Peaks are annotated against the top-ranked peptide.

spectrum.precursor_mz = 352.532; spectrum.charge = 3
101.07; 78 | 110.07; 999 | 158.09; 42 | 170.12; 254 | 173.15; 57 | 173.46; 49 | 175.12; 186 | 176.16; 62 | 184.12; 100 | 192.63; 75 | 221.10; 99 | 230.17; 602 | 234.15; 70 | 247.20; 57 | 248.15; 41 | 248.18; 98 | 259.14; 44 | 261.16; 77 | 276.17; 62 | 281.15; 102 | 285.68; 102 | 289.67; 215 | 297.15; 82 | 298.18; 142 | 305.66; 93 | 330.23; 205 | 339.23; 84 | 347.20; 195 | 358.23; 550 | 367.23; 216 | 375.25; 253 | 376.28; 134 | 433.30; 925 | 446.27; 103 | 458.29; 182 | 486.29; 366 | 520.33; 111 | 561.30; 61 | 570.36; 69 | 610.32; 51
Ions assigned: 175.12 [y1+]; 276.17 [y2+]; 347.20 [y3+]; 446.27 [y4+]; 561.30 [y5+]; 281.15 [y5++]; 367.23 [b1+]; 184.12 [b1++]; 248.15 [b2++]; 610.32 [b3+]; 305.66 [b3++]; 158.09 [y1-NH3+]; 259.14 [y2-NH3+]; 297.15 [b3-NH3++]; 339.23 [a1+]; 101.07 [Imm-Q]; 110.07 [Imm-H]; 230.17 [tag ion]
Plausible peptides:
  (tmt)-HQDVATR (very strong, 99%)
Formula: C41[13C]4H75N14[15N]O14
Calculated monoisotopic mass: 1054.5722 Da
Explained intensity: 43%
Backbone bonds with an ion: 6 of 6
Observed mass: 1054.574 Da
Residues the ladder does not order: none

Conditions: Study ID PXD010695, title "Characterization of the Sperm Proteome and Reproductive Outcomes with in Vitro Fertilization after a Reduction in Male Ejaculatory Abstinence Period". Taxon: Homo sapiens. Recorded for this sample: material: sperm from semen; clinical group: normal. Digestion protease: trypsin. Data were collected with HCD fragmentation on Orbitrap Fusion.